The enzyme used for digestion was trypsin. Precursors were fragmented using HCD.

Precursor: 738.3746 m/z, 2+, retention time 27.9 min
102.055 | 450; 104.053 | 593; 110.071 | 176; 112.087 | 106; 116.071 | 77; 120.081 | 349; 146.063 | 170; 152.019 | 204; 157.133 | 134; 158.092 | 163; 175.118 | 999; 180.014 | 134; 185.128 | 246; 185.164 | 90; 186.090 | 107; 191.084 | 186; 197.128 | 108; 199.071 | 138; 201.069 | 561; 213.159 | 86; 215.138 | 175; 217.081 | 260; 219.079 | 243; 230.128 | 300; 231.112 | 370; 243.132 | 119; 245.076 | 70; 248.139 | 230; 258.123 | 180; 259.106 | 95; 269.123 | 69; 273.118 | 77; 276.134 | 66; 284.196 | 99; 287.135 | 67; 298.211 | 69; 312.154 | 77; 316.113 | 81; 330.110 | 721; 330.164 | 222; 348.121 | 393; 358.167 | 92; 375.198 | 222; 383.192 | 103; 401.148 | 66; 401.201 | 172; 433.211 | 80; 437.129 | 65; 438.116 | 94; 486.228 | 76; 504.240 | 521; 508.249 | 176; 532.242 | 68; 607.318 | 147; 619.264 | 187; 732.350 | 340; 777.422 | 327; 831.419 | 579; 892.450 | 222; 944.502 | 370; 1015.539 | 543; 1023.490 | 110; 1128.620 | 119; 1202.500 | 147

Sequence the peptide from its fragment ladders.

Precursor m/z 738.3746, charge 2+, neutral mass 1474.735 Da.

y series | from C-terminus | start H2O + H+ (19.018):
y1 175.118: +156.100 = R
y3 375.198: +200.080 = possibly A + E, or C + P (order not shown)
y4 504.240: +129.042 = E
y5 619.264: +115.024 = D
y6 732.350: +113.086 = L/I
y7 831.419: +99.069 = V
y8 944.502: +113.083 = L/I
y9 1015.539: +71.037 = A
y10 1128.620: +113.081 = L/I
MH+ minus the last y ion: 347.12 = residues not identified by this step

The b series goes from the N-terminus, and its starting value is a proton (1.007):
b2 219.079: +218.072 = possibly A + M(+15.99), or M + S (order not shown)
b3 348.121: +129.042 = E
b5 532.242: +184.121 = possibly A + L/I (order not shown)

The steps fix [gap 218.072]ELALVLDE[gap 200.080]R, where a mass stands for residues that they leave open. Any L could be I.

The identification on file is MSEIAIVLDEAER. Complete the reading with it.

218.072 = MS (calculated 218.073)
200.080 = AE (calculated 200.080)
Calculated mass 1474.734 Da; observed 1474.735 Da.

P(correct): 0.99
Annotated peaks:
175.12 → y1
330.11 → b3-H2O
104.05 → Imm-M
831.42 → y7
201.07 → b2-H2O
1015.54 → y9
504.24 → y4
102.06 → Imm-E
348.12 → b3
944.50 → y8
732.35 → y6
217.08 → SE internal
185.13 → IA internal
219.08 → b2
375.20 → y3
330.16 → SEI internal
619.26 → y5
191.08 → a2
215.14 → EI-CO internal
401.20 → SEIA internal
158.09 → y1-NH3
199.07 → SE-H2O internal
157.13 → IA-CO internal
243.13 → EI internal
1128.62 → y10
112.09 → Imm-R-NH3
284.20 → AIV internal
358.17 → y3-NH3
185.16 → IV-CO internal
213.16 → IV internal
316.11 → DEA internal
312.15 → SEI-H2O internal
486.23 → y4-H2O
245.08 → DE internal
298.21 → IAI internal
532.24 → b5
287.14 → y2-NH3